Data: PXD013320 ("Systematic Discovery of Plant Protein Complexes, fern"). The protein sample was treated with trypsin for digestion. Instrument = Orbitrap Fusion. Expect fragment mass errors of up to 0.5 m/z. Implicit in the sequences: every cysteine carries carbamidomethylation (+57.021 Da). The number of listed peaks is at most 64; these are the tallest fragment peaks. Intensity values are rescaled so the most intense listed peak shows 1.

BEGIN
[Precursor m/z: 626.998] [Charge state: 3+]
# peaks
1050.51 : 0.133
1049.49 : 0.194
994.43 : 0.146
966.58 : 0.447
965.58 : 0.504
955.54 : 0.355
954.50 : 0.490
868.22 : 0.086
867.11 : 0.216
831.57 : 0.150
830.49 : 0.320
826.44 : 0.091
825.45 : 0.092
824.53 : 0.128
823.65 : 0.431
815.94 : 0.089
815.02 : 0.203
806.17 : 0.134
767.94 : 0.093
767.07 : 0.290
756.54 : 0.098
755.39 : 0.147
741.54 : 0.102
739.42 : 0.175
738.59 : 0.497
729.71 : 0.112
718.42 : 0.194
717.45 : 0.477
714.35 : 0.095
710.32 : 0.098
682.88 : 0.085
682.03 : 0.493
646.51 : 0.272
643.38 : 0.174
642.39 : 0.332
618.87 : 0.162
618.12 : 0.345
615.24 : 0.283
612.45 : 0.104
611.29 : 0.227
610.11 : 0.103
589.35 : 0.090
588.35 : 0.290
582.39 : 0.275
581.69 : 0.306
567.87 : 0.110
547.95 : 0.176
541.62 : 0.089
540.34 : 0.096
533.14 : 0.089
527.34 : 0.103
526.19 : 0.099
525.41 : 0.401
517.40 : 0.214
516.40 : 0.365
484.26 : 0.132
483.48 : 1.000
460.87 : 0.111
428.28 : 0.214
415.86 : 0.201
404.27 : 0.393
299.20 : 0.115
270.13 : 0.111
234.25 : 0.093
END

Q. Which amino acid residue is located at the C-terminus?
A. It is lysine (K).

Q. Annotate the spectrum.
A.
- 738.59: b13^2
- 682.03: b12^2
- 717.45: y7
- 823.65: b15^2
- 525.41: b9^2
- 404.27: y4
- 516.40: b9-H2O^2
- 830.49: y8
- 581.69: b10^2
- 588.35: y6
- 767.07: b14^2
- 646.51: b11^2
- 867.11: b16^2
- 517.40: y5
- 415.86: y8^2
- 718.42: y7 isotope
- 1049.49: b9
- 831.57: y8 isotope
- 1050.51: b9 isotope
- 460.87: b8^2
- 234.25: y2
- 589.35: y6 isotope

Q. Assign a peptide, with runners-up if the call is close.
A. LHPELDQSEIEALGLSK
Confidence: 0.99

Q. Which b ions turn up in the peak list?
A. b8, b9, b10, b11, b12, b13, b14, b15 and b16.

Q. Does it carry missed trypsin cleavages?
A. There are none.

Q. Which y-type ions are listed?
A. y2, y4, y5, y6, y7 and y8.

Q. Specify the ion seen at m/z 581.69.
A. m/z 581.69 is identified as b10^2, representing the first 10 residues (LHPELDQSEI), charge 2+.